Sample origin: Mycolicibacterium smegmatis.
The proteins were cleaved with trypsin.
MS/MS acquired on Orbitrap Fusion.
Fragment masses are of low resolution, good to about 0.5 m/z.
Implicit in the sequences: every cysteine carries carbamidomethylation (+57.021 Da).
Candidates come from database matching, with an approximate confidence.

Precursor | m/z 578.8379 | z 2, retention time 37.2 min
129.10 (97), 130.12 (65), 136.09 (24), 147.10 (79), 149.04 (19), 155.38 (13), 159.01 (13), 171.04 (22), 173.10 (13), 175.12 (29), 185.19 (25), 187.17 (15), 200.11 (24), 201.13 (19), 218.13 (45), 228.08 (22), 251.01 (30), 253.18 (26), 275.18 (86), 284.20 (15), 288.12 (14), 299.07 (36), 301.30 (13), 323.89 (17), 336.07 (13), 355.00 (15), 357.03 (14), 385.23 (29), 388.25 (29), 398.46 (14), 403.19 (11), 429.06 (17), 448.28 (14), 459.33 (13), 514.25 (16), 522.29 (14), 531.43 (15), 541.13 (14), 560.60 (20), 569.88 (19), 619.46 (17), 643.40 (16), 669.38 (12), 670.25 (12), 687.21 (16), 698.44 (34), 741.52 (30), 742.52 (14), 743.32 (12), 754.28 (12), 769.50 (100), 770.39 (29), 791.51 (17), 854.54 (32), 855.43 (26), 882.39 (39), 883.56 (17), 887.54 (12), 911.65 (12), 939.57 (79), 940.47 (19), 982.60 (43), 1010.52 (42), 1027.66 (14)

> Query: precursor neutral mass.
That works out to 1155.661 Da: (m/z − 1.00728) × 2.

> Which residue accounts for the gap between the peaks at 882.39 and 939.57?
Gap 57.18: glycine (G), residue mass 57.02.

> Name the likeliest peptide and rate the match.
LRDELAALGAK
Reliability: confident

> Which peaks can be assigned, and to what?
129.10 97 y1-H2O
130.12 65 n/a
136.09 24 n/a
147.10 79 y1
149.04 19 n/a
155.38 13 n/a
159.01 13 n/a
171.04 22 n/a
173.10 13 n/a
175.12 29 n/a
185.19 25 n/a
187.17 15 n/a
200.11 24 y2-H2O
201.13 19 n/a
218.13 45 y2
228.08 22 n/a
251.01 30 n/a
253.18 26 b2-NH3
275.18 86 y3
284.20 15 n/a
288.12 14 n/a
299.07 36 n/a
301.30 13 n/a
323.89 17 n/a
336.07 13 n/a
355.00 15 n/a
357.03 14 n/a
385.23 29 b3
388.25 29 y4
398.46 14 n/a
403.19 11 n/a
429.06 17 n/a
448.28 14 n/a
459.33 13 y5
514.25 16 b4
522.29 14 y10++
531.43 15 n/a
541.13 14 n/a
560.60 20 n/a
569.88 19 prec-H2O++
619.46 17 n/a
643.40 16 y7
669.38 12 n/a
670.25 12 n/a
687.21 16 n/a
698.44 34 b6
741.52 30 n/a
742.52 14 n/a
743.32 12 n/a
754.28 12 n/a
769.50 100 b7
770.39 29 b7 iso1
791.51 17 n/a
854.54 32 n/a
855.43 26 n/a
882.39 39 b8
883.56 17 b8 iso1
887.54 12 y9
911.65 12 n/a
939.57 79 b9
940.47 19 b9 iso1
982.60 43 n/a
1010.52 42 b10
1027.66 14 n/a